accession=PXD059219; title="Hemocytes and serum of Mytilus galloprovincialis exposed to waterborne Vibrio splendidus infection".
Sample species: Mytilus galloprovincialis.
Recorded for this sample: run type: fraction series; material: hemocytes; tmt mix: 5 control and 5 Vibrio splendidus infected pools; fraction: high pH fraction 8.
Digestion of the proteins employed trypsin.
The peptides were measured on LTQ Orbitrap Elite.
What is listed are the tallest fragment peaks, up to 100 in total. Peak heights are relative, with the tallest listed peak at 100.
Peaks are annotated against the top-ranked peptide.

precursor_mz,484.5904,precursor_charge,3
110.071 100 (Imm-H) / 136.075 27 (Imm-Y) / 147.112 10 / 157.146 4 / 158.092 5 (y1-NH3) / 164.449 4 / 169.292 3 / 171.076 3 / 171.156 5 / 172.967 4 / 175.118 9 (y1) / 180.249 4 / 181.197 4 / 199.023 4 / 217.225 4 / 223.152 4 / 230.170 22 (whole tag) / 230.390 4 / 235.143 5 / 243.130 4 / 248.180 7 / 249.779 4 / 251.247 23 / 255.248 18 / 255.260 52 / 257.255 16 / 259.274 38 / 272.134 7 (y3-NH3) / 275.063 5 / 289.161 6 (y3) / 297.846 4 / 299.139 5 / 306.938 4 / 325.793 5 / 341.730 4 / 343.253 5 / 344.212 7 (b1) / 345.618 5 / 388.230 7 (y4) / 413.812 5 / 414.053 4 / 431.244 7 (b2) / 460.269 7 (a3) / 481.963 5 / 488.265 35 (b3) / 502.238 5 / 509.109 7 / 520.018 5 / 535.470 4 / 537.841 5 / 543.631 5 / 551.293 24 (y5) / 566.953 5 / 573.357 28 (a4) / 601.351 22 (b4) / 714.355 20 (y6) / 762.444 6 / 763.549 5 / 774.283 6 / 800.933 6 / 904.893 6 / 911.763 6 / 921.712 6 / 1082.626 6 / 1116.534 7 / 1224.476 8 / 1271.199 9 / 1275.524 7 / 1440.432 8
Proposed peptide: [TMT6plex]-NSGIHYYVGGR
Reliability: 99%
Formula: C62[13C]4H99N18[15N]O18
Explained intensity: 46%